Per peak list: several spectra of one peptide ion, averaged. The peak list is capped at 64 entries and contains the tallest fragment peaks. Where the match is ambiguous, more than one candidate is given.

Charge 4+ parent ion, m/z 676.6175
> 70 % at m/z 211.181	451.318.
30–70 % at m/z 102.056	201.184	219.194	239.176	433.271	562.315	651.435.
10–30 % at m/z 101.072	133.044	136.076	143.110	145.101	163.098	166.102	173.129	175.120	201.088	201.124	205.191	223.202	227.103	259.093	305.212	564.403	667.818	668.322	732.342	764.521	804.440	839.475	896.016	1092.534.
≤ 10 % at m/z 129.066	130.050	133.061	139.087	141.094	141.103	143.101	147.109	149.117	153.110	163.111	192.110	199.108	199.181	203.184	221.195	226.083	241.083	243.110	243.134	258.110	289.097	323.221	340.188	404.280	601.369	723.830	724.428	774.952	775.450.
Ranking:
1. [iTRAQ8plex]-QEIEC[Carbamidomethyl]QNQEYSLLLSIK[iTRAQ8plex] - confident, 99%
Elemental formula: C104[13C]14H195N29[15N]2O38S; Calculated monoisotopic mass: 2702.4410 Da; Matched intensity: 38%; Cleavages seen: 8 of 16
What each peak is: 101.07 [imm Q]; 102.06 [imm E]; 133.04 [imm C(cam)]; 136.08 [imm Y]; 305.21 [cleaved tag]; 433.27 [b1]; 451.32 [y1]; 562.32 [b2]; 564.40 [y2]; 651.44 [y3]; 764.52 [y4]; 804.44 [b4]; 1092.53 [b6]

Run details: This sample is of Escherichia coli origin. Fragmentation: HCD.